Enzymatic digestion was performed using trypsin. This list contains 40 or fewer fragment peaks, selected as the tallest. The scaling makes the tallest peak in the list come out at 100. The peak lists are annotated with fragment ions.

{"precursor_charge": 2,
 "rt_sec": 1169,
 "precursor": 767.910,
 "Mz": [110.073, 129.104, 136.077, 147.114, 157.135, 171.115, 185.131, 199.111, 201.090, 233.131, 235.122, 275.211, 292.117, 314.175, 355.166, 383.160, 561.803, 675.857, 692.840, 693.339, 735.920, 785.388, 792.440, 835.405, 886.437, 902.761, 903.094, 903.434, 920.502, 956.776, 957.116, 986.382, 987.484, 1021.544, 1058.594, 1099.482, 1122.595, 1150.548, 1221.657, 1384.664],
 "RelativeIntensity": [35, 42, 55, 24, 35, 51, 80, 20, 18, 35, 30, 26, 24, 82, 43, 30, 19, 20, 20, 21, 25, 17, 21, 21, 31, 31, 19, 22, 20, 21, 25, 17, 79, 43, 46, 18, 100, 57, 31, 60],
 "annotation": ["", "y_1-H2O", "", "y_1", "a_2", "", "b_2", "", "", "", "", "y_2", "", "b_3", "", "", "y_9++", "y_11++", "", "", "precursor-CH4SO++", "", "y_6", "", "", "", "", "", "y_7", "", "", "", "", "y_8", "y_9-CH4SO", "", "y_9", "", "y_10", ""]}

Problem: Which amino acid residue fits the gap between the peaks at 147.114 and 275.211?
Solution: Here the gap is 128.097, a match for lysine (K) with its residue mass of 128.095.

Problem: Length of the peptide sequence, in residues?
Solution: Length: 13 residues.

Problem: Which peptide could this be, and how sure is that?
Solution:
#1 LAEVTTQM[Oxidation]QEIKK | confident

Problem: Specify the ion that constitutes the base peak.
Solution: The ion observed at m/z 1122.595 is y_9. It represents the last 9 residues (TTQMQEIKK), charge 1+.

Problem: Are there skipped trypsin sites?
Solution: Yes; the enzyme missed 1, after K12.

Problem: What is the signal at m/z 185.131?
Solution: m/z 185.131 represents b_2, namely the first 2 residues (LA), charge 1+.

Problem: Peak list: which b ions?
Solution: b2 and b3.